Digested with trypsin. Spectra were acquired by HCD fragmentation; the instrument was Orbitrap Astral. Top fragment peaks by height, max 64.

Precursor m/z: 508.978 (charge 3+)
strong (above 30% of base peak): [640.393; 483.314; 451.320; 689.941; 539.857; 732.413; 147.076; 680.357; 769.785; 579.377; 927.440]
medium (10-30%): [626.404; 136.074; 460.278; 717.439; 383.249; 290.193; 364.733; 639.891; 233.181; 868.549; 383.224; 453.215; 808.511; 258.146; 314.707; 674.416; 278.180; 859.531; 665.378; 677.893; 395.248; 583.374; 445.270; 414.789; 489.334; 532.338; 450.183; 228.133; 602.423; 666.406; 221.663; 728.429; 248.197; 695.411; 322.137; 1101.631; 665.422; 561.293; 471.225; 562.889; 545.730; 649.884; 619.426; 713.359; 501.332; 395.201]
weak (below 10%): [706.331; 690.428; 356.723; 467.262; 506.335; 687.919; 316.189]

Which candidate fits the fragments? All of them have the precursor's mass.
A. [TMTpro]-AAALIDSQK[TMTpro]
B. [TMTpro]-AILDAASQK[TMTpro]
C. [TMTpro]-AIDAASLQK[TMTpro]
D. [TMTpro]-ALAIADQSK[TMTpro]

The peptide is [TMTpro]-AILDAASQK[TMTpro] (B).

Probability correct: 98%
Peak labels:
y1+: 451.320
y2+: 579.377
y2++: 290.193
y3+: 666.406
b2+: 489.334
b3+: 602.423
b4+: 717.439
b6+: 859.531